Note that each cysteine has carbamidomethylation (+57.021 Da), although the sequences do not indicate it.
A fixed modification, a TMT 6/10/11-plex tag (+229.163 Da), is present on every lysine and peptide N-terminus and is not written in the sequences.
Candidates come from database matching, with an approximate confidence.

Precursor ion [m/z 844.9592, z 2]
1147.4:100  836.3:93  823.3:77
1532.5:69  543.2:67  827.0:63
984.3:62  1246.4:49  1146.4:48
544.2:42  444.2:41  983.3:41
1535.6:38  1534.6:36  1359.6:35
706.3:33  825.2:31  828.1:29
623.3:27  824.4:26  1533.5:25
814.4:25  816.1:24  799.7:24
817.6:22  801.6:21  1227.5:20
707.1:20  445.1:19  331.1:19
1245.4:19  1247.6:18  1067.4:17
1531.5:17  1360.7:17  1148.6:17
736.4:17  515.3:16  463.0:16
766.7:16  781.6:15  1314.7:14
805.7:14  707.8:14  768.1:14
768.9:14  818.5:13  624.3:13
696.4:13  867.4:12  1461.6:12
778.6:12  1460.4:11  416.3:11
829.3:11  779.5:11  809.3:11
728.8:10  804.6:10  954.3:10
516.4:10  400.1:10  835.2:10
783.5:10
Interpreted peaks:
y_3	623.3
y_4	736.4
y_5	823.3
y_6	983.3
y_7	1146.4
y_8	1245.4
b_1	331.1
b_2	444.2
b_3	543.2
b_4	706.3
y_8-H2O	1227.5
a_2	416.3
a_3	515.3
precursor-H2O++	836.3
y_3 M+1	624.3
y_5 M+1	824.4
Best match: TLVYCSLCSK (99%)
PTMs: only the fixed ones
Mass error: -0.3 ppm
Bonds covered: 7 of 9
Protein match: E3 ubiquitin-protein ligase BRE1 (BRE1, Q07457)
Neutral mass: 1687.904 Da
Residues whose order the peaks leave open: C8-K10

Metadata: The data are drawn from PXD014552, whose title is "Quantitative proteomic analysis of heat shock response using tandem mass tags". Derived from Saccharomyces cerevisiae. Yeast proteome changes during the heat shock response were quantified with TMT 2-plex labelling to assess the precision of peptide-level quantitation using multinotch MS3. Each labelled mix combines two conditions, was fractionated by basic-pH reversed-phase chromatography, and was analysed as a series of fractions; three such experiments were run. Sample conditions: run type: fraction series; method: TMT 2-plex, multinotch SPS-MS3, Orbitrap Fusion; fraction: fraction 6. Fragment m/z values are accurate only to about 0.5.